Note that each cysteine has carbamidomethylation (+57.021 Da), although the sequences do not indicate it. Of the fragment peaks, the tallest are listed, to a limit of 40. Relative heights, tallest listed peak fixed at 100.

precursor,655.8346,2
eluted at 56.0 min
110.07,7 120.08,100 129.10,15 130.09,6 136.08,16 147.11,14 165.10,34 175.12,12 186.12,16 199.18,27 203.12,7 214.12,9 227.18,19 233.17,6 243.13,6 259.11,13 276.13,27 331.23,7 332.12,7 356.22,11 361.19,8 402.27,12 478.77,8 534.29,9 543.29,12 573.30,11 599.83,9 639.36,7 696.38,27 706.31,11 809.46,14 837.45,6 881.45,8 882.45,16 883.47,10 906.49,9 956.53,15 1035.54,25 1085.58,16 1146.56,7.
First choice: FQEEDFIAAIK
Conf.: firm
Elemental formula: C61H91N13O19; Monoisotopic mass: 1309.6554 Da; Precursor mass error: -0.6 ppm; Intensity explained: 40%; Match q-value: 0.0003; Precursor neutral mass: 1309.655 Da
Fragment ions:
120.08: imm(F)
129.10: y1-H2O
130.09: y1-NH3
147.11: y1
259.11: b2-NH3
276.13: b2
331.23: y3
402.27: y4
573.30: y10-H2O^2+
906.49: y8
1035.54: y9

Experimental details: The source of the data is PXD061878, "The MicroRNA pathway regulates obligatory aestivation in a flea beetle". The sample comes from Psylliodes chrysocephalus. Sample details: material: whole body, adult females (pool of 4). Enzyme used for proteolysis: trypsin. MS instrument: Q Exactive | fragmentation: HCD.